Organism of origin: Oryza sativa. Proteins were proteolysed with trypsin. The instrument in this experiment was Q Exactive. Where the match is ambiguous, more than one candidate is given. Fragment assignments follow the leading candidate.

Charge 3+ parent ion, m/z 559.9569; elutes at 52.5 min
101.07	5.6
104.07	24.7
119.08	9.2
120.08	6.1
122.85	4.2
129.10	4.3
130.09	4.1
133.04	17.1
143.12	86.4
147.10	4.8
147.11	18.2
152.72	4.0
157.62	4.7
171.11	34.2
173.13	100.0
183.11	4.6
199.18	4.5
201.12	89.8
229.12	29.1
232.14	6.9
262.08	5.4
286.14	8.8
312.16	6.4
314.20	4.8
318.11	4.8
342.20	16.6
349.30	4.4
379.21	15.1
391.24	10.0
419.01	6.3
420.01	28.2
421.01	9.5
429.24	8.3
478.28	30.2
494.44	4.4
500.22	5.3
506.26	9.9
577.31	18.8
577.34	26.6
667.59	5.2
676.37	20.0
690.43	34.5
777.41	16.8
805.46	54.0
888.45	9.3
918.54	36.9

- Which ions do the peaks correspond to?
  101.07 (Q immonium), 129.10 (y1-H2O), 130.09 (y1-NH3), 133.04 (C(cam) immonium), 143.12 (a2), 147.11 (y1), 171.11 (b2), 286.14 (internal-VAD), 318.11 (internal-ADM), 342.20 (internal-LLD), 391.24 (y3), 506.26 (y4), 577.31 (y5), 676.37 (y6), 777.41 (y7), 888.45 (y8-NH3)

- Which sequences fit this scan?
  GLLDLTC[+57.0215]QTVADMIK (0.99)

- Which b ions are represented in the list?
  b2.

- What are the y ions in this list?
  y1, y3, y4, y5, y6 and y7.